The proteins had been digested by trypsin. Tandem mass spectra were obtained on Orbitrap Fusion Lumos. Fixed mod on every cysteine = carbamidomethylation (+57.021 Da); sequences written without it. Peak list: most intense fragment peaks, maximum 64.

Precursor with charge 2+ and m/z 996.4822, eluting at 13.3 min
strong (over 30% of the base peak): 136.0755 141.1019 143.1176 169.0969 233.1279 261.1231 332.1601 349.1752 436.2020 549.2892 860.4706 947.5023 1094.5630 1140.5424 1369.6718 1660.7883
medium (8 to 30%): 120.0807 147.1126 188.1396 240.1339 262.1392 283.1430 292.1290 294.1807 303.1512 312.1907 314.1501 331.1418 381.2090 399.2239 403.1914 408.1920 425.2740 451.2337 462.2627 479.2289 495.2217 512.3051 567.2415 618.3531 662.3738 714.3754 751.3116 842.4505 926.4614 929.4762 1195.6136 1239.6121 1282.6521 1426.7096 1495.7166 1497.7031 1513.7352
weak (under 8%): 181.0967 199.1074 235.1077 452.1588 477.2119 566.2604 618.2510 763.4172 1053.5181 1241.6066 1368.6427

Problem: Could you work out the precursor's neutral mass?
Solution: A neutral mass of 1990.950 Da follows from (m/z − 1.00728) × 2.

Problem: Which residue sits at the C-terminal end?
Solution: Lysine, K.

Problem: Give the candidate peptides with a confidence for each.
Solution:
1) APYFSGSSTFSPTILSSDK - near certain, 99%

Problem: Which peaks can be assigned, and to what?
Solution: 120.0807 = F immonium, 136.0755 = Y immonium, 141.1019 = a2, 147.1126 = y1, 169.0969 = b2, 181.0967 = int PT-H2O, 199.1074 = int PT, 233.1279 = int PY-CO, 235.1077 = int FS, 261.1231 = int PY, 262.1392 = y2, 292.1290 = int FSG, 294.1807 = int PTI-H2O, 312.1907 = int PTI, 314.1501 = b3-H2O, 332.1601 = b3, 349.1752 = y3, 399.2239 = int SPTI, 408.1920 = int PYF, 425.2740 = int PTIL, 436.2020 = y4, 451.2337 = a4, 479.2289 = b4, 495.2217 = int PYFS, 512.3051 = int PTILS, 549.2892 = y5, 566.2604 = b5, 662.3738 = y6, 763.4172 = y7, 860.4706 = y8, 947.5023 = y9, 1094.5630 = y10, 1195.6136 = y11, 1282.6521 = y12, 1369.6718 = y13, 1426.7096 = y14, 1495.7166 = y15-H2O, 1513.7352 = y15, 1660.7883 = y16

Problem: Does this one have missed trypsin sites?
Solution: Zero.

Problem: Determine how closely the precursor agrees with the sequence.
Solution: The deviation from the calculated m/z of 996.4835 is -1.3 ppm.